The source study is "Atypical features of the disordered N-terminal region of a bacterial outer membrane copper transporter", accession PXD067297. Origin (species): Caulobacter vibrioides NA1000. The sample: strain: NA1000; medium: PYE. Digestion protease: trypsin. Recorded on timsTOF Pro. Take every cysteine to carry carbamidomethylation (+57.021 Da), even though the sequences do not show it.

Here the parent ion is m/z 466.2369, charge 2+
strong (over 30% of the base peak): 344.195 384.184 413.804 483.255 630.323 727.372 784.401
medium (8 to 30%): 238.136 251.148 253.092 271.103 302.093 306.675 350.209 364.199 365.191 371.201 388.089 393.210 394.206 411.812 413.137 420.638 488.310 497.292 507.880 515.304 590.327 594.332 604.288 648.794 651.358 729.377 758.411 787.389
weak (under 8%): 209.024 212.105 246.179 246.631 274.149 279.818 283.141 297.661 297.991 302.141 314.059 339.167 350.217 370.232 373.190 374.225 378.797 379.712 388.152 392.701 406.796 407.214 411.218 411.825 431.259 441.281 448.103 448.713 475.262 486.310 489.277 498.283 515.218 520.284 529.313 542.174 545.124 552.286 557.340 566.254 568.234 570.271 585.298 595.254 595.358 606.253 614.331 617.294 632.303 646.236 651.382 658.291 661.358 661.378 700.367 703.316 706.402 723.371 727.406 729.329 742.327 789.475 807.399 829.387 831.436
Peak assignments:
271.10 → y(2) +HD
384.18 → y(3) +L
483.26 → y(4) +V
630.32 → y(5) +F
727.37 → y(6) +P
364.20 → y(6)++
784.40 → y(7) +G
392.70 → y(7)++
661.38 → b(6)
253.09 → y(2)-H2O
344.20 → internal PFV
350.22 → internal VLH
Rank 1: FGPFVLHD
Chance of being right: 99%
Chemical formula: C46H62N10O11
Calculated monoisotopic mass: 930.4600 Da
Explained intensity: 40%
Backbone bonds with an ion: 6 of 7
Measured neutral mass: 930.459 Da